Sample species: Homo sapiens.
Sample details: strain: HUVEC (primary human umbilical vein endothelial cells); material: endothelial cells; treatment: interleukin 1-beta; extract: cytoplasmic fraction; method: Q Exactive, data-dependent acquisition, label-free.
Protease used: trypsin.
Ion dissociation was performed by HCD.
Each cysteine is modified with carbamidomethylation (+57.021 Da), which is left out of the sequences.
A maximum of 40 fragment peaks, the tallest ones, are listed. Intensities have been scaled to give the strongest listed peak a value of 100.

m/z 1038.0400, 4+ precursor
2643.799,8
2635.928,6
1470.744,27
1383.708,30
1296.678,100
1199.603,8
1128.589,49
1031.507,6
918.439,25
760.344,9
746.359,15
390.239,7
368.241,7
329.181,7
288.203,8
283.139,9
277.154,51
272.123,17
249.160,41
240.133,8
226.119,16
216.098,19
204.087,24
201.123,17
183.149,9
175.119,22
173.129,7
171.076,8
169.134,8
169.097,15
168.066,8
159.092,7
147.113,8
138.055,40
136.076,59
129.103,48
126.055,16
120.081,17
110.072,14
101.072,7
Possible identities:
1. [Acetyl]-DEVFGTVKEDVSLHGYKKYLLSQSSPAPLTAAEEELR 0.90
Chemical formula: C185H290N46O62
Error: +8.6 ppm
Intensity explained: 64%
Bonds covered: 6 of 36
Protein: Twinfilin-1 (TWF1, Q12792)
Location: 119-155
Taxon: Homo sapiens
Observed mass: 4148.131 Da
Labelled peaks:
2643.799,8 none
2635.928,6 none
1470.744,27 y14
1383.708,30 y13
1296.678,100 y12
1199.603,8 none
1128.589,49 y10
1031.507,6 none
918.439,25 none
760.344,9 none
746.359,15 none
390.239,7 YLL internal
368.241,7 none
329.181,7 LSQ internal
288.203,8 y2
283.139,9 none
277.154,51 YL internal
272.123,17 SSP internal
249.160,41 YL-CO internal
240.133,8 none
226.119,16 none
216.098,19 SQ internal
204.087,24 none
201.123,17 TV internal
183.149,9 none
175.119,22 y1
173.129,7 TV-CO internal
171.076,8 none
169.134,8 none
169.097,15 PA internal
168.066,8 none
159.092,7 none
147.113,8 none
138.055,40 none
136.076,59 immonium Y
129.103,48 none
126.055,16 none
120.081,17 immonium F
110.072,14 immonium H
101.072,7 immonium Q